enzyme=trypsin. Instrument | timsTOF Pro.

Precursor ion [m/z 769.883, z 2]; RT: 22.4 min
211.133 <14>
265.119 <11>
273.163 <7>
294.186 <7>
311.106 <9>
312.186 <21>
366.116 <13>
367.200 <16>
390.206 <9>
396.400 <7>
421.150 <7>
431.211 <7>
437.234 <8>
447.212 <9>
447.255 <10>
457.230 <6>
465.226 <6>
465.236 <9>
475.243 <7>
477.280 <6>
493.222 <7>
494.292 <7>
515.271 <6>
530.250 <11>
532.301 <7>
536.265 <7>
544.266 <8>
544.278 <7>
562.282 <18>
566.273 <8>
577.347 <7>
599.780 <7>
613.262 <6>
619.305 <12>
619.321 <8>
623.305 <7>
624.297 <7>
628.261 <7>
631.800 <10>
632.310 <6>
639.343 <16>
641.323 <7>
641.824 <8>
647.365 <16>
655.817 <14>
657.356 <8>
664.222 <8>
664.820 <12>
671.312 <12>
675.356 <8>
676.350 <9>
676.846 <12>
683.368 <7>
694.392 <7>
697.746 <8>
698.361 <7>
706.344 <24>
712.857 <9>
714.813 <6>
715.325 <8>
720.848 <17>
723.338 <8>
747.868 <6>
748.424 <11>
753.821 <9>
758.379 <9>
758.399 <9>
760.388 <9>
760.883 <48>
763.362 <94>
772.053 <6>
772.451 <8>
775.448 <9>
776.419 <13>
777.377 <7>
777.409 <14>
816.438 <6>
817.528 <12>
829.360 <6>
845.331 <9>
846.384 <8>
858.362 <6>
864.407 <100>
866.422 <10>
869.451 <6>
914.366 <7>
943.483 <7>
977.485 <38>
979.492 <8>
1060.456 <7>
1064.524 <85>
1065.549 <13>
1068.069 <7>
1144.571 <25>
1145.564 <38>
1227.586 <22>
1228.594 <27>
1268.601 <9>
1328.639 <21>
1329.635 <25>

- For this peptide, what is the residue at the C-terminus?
  Arginine, R.

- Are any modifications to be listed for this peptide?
  No modification to report.

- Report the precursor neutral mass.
  1537.751 Da, found by subtracting 1.00728 from the m/z and multiplying the difference by 2.

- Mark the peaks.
  y3 +QSR at 390.21; y5 +TQ at 619.31; y6 +S at 706.34; y7 +G at 763.36; y8 +T at 864.41; y9 +L at 977.49; y10 +S at 1064.52; y11 +Y at 1227.59; y12 +T at 1328.64; y12^2+ at 664.82; b3 +PLT at 312.19; b4 +Y at 475.24; b5 +S at 562.28; b6 +L at 675.36; b7 +T at 776.42; y12-H2O^2+ at 655.82; y13-NH3^2+ at 712.86; b5-H2O at 544.28; b6-H2O at 657.36; b7-H2O at 758.40; a4 at 447.26; parent-H2O^2+ at 760.88; y11 iso1 at 1228.59; y12 iso1 at 1329.64

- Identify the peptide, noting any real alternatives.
  PLTYSLTGSTQQSR, probability 0.99